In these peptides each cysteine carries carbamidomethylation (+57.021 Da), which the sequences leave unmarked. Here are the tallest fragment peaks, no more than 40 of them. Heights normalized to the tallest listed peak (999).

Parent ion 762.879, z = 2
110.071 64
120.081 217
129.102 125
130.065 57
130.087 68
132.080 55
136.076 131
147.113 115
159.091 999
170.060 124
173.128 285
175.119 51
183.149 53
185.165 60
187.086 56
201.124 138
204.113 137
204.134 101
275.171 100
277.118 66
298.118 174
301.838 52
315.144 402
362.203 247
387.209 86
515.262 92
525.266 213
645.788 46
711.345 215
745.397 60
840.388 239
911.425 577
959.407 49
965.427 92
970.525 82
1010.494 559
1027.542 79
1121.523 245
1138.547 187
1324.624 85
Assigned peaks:
147.113	y1
204.134	y2
275.171	y3
362.203	y4
525.266	y5
711.345	y6
840.388	y7
911.425	y8
1010.494	y9
1138.547	y10
1324.624	y11
201.124	b2
515.262	b4
129.102	y1-H2O
130.087	y1-NH3
1121.523	y10-NH3
173.128	a2
315.144	int. WQ
136.076	imm(Y)
159.091	imm(W)
Matches:
1) SLWQVAEWYSAGK [99%]
Mods: none
Elemental formula: C72H101N17O20
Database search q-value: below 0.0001
Source protein: NAD-dependent epimerase/dehydratase domain-containing protein (SMACR_05176, A0A8S8ZSL4)
Position in protein: 226-238
Order not shown by the fragments: S1-L2

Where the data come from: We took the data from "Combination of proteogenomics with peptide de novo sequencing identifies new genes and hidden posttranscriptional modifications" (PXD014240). organism=Sordaria macrospora. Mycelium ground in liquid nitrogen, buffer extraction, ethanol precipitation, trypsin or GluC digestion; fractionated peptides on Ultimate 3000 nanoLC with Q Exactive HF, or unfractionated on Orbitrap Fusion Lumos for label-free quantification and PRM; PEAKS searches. The sample: strain: R19027 (wild type); genotype: wild type; genome: PRJNA391581; material: mycelium; time: 7 days; medium: BMM liquid medium; method: trypsin digestion, pH 8. Enzymatic digestion was performed using trypsin.